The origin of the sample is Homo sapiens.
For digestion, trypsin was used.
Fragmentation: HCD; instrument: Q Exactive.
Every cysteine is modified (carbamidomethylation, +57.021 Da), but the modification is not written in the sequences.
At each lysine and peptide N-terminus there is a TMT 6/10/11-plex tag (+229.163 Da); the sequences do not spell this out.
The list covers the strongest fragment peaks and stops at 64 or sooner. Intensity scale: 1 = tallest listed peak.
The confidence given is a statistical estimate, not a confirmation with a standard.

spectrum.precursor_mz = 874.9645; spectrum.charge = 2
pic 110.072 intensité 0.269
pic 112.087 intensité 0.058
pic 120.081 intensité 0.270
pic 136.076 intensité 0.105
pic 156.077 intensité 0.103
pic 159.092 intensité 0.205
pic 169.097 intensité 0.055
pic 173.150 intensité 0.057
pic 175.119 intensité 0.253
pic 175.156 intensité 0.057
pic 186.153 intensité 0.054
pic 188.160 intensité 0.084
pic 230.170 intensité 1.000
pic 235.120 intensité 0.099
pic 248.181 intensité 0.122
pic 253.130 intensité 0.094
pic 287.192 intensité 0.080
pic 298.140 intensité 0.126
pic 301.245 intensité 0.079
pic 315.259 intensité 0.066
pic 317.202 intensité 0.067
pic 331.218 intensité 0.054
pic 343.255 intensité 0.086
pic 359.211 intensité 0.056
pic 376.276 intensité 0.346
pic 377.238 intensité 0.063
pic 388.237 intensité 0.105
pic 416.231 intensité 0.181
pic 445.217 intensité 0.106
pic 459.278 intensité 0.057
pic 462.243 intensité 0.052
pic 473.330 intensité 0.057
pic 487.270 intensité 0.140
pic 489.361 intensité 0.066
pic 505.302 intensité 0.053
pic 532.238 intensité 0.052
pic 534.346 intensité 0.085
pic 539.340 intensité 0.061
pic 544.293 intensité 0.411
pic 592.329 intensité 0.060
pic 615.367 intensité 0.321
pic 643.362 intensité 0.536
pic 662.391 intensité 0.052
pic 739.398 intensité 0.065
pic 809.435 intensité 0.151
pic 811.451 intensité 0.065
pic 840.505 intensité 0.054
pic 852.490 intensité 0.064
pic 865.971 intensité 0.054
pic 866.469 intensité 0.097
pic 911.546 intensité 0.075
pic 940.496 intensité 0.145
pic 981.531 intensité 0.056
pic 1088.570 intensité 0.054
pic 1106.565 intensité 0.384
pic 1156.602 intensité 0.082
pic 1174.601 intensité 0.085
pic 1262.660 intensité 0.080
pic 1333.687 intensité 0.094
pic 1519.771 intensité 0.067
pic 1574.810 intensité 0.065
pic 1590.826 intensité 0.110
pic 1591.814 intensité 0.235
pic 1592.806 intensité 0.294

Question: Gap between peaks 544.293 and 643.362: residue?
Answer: Here the gap is 99.069, a match for valine (V) with its residue mass of 99.068.

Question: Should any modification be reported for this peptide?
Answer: No, none to report.

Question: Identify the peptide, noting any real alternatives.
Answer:
  GEAGVPAEFSIWTR (0.99)

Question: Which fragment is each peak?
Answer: immonium R-NH3 = 112.087, immonium F = 120.081, immonium W = 159.092, int PA = 169.097, y1 = 175.119, whole tag = 230.170, b1 = 287.192, int PAE = 298.140, a2 = 388.237, b2 = 416.231, y3-NH3 = 445.217, a3 = 459.278, y3 = 462.243, b3 = 487.270, int PAEFS = 532.238, b4 = 544.293, a5 = 615.367, b5 = 643.362, y6 = 809.435, b7 = 811.451, prec-H2O(2+) = 865.971, prec-H2O(2+)+i = 866.469, b8 = 940.496, y9-H2O = 1088.570, y9 = 1106.565, b10-H2O = 1156.602, b10 = 1174.601, y11 = 1262.660, y12 = 1333.687, b13 = 1574.810

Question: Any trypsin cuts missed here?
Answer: Missed sites: 0.

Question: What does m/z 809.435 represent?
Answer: m/z 809.435: y6, the last 6 residues (FSIWTR), charge 1+.

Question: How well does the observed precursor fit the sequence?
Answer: Since the calculated m/z is 874.9621, the error works out to +2.8 ppm.

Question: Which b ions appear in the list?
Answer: b1, b2, b3, b4, b5, b7, b8, b10 and b13.